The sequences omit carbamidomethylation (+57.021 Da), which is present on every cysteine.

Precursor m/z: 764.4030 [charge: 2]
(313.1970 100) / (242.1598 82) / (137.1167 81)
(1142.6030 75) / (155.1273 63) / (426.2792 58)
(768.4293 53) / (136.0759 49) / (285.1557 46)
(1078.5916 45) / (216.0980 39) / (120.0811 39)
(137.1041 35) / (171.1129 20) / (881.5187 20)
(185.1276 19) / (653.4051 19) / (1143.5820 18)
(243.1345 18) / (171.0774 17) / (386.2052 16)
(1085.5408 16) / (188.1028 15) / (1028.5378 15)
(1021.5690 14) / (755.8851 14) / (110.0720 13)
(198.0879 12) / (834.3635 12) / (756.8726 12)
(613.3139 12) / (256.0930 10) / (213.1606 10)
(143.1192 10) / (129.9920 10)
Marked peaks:
155.13	y1 +K(+8.01)
242.16	y2 +S
313.20	y3 +A
426.28	y4 +L
653.41	y6 +NI
768.43	y7 +D
881.52	y8 +L
1028.54	y9 +M(+15.99)
1142.60	y11 +GG
171.11	b2 +IG
285.16	b3 +N
386.21	b4 +T
137.12	y1-H2O
1078.59	y11-CH4SO
613.31	y12-H2O 2+
143.12	a2
755.89	precursor-NH3 2+
185.13	int LA
188.10	int NT-CO
198.09	int NT-H2O
216.10	int NT
Peptide: IGNTGGM(+15.99)LDNILASK(+8.01), confident
Modified residues: oxidation on M7 and a heavy SILAC label on K15; Theoretical neutral mass: 1526.7854 Da; Precursor error: +4.0 ppm; Share of listed intensity explained: 75%; Cleavages seen: 11 of 14; Precursor neutral mass: 1526.791 Da; Residues the ladder does not order: I1-G2, N10-I11

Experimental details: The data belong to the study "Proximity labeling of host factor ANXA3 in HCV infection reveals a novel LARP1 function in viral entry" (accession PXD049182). Sample conditions: organism: Homo sapiens; hepatitis C virus; strain: Huh7.5; material: cell lysate streptavidin pull-down; extract: biotinylated proteins, streptavidin enrichment, in-gel trypsin digest. Enzyme: trypsin. Data were collected with HCD fragmentation on Q Exactive.